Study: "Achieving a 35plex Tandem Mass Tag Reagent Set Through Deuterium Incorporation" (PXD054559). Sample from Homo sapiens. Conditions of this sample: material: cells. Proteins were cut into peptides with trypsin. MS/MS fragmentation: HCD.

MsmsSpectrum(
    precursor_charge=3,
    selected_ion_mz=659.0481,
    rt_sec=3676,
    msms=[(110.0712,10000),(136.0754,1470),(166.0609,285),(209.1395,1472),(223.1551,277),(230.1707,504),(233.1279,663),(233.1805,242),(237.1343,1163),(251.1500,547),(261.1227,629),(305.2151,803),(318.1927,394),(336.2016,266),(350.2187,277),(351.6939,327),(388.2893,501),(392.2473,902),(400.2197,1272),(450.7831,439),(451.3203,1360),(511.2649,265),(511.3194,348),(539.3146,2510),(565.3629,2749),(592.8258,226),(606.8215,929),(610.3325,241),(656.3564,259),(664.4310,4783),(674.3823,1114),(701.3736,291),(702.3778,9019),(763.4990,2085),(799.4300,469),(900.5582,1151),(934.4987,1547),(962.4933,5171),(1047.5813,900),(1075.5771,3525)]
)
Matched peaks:
m/z 451.3203: y1 +K(+304.21)
m/z 565.3629: y2 +N
m/z 664.4310: y3 +V
m/z 763.4990: y4 +V
m/z 900.5582: y5 +H
m/z 450.7831: y5++
m/z 392.2473: b1 +(+304.21)-S
m/z 539.3146: b2 +F
m/z 702.3778: b3 +Y
m/z 799.4300: b4 +P
m/z 962.4933: b5 +Y
m/z 1075.5771: b6 +I
m/z 606.8215: b7++ +H
m/z 656.3564: b8++ +V
m/z 511.3194: a2
m/z 674.3823: a3
m/z 934.4987: a5
m/z 1047.5813: a6
m/z 209.1395: internal HV-CO
m/z 223.1551: internal IH-CO
m/z 233.1279: internal YP-CO
m/z 237.1343: internal HV
m/z 251.1500: internal IH
m/z 261.1227: internal YP
m/z 336.2016: internal HVV
m/z 350.2187: internal IHV
m/z 511.2649: internal PYIH
m/z 610.3325: internal PYIHV
m/z 110.0712: imm(H)
m/z 136.0754: imm(Y)
m/z 305.2151: cleaved tag
Peptide call: (+304.21)-SFYPYIHVVNK(+304.21)
How sure: 0.99
Calculated mass: 1974.1224 Da | Protein's organism: Homo sapiens | Observed mass: 1974.122 Da | Order not fixed by the main ion series: none